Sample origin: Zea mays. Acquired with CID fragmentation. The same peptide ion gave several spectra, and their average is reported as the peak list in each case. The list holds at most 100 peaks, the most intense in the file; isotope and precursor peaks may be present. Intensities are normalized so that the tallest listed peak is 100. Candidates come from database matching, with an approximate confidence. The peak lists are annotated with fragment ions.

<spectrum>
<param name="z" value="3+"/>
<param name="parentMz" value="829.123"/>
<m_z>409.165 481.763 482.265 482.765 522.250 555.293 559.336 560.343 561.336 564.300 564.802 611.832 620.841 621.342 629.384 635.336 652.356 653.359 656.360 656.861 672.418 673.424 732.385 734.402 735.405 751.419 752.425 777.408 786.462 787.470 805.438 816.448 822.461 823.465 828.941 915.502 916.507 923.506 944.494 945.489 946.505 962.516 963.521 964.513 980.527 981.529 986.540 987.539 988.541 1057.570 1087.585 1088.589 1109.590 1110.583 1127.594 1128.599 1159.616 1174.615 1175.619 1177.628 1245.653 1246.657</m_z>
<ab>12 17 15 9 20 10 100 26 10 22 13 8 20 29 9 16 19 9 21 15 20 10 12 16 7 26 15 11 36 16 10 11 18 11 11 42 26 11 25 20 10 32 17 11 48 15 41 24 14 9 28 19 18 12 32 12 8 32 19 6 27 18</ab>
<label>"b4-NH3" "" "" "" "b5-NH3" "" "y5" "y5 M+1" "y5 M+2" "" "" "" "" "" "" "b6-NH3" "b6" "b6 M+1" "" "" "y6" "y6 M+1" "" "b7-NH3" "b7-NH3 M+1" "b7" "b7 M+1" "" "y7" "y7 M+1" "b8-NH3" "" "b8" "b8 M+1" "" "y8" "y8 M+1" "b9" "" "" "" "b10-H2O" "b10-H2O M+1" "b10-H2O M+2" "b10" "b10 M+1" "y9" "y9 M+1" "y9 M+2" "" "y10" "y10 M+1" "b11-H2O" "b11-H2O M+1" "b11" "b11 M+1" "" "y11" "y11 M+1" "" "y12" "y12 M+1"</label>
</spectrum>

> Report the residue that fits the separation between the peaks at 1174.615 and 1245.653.
The residue mass of alanine (A) is 71.037, which matches the gap of 71.038.

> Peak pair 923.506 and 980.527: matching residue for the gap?
Delta = 57.021; match: glycine (G) (residue mass 57.021).

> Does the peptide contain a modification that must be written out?
No modifications to list.

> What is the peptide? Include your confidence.
QPAEIIVATGFIASTAENIPTTLK [almost certain]

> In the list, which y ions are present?
y5, y6, y7, y8, y9, y10, y11 and y12.

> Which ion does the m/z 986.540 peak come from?
The m/z 986.540 peak is y9, meaning the last 9 residues (AENIPTTLK), charge 1+.